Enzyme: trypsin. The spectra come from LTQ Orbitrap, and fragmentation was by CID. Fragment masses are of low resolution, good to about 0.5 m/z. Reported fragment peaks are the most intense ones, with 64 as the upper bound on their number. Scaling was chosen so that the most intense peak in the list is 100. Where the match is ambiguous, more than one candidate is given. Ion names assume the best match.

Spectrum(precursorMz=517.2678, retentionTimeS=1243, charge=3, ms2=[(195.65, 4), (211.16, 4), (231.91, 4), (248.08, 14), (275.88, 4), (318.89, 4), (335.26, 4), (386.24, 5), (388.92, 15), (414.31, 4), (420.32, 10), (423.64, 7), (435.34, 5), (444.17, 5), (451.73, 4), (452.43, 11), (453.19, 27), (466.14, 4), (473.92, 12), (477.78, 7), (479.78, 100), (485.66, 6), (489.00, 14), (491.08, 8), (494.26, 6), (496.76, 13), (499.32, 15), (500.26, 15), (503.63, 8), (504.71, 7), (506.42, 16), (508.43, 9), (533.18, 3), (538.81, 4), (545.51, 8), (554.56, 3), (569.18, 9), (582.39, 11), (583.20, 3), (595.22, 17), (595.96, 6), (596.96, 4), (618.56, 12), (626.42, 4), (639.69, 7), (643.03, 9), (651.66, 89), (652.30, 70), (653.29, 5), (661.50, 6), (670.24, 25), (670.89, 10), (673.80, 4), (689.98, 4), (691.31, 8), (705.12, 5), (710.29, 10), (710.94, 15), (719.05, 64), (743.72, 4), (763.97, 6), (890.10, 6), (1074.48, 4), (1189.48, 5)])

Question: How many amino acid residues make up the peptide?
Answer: Residue count: 13.

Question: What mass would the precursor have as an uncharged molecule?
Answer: Neutral mass = 3 × (m/z − 1.00728) = 1548.782 Da.

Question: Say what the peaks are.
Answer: 248.08 is y2 +TK, 569.18 is y9 2+, 670.24 is y11 2+ +SD, 719.05 is y12 2+ +P, 479.78 is y12 3+, 211.16 is b2 +IP, 1074.48 is b9, 651.66 is b11 2+ +ID, 643.03 is b11-H2O 2+

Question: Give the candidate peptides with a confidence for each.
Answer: IPSDYRVNEIDTK
Match probability: 0.95

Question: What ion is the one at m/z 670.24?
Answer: m/z 670.24: y11 2+, the last 11 residues (SDYRVNEIDTK), charge 2+.

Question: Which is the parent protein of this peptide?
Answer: asparagine synthase (glutamine-hydrolyzing) (C8U37_106129, A0A2T5IMF6), residues 510 to 522.

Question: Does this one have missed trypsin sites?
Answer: The enzyme failed to cut after R6, giving a count of 1.

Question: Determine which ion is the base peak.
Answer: The m/z 479.78 peak is y12 3+, meaning the last 12 residues (PSDYRVNEIDTK), charge 3+.